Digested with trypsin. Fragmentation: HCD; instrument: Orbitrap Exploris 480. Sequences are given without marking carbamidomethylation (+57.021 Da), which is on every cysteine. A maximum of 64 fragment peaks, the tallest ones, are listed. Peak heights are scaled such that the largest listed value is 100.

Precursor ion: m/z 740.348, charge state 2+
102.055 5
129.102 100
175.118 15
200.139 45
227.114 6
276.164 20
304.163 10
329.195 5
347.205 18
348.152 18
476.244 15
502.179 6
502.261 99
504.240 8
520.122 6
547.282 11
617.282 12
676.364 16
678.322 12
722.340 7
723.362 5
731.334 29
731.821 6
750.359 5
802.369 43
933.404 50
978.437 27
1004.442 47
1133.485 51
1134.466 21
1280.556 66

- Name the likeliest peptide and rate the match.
  1. AKFEAMANDPETR - very high

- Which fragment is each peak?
  y1+ (175.118), y2+ (276.164), y4+ (502.261), y5+ (617.282), y6+ (731.334), y7+ (802.369), y8+ (933.404), y9+ (1004.442), y10+ (1133.485), y11+ (1280.556), b2+ (200.139), b3+ (347.205), b4+ (476.244), b5+ (547.282), b6+ (678.322), b9+ (978.437), b3-H2O+ (329.195), prec-NH3++ (731.821), FEA internal (348.152), immonium E (102.055)

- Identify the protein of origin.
  Transmembrane protein (RL4498, Q1MAQ4, Rhizobium johnstonii), residues 142 to 154; number of other genes with the same peptide: 18.

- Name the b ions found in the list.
  b2, b3, b4, b5, b6 and b9.

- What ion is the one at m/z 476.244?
  m/z 476.244 is due to b4+, that is, the first 4 residues (AKFE), charge 1+.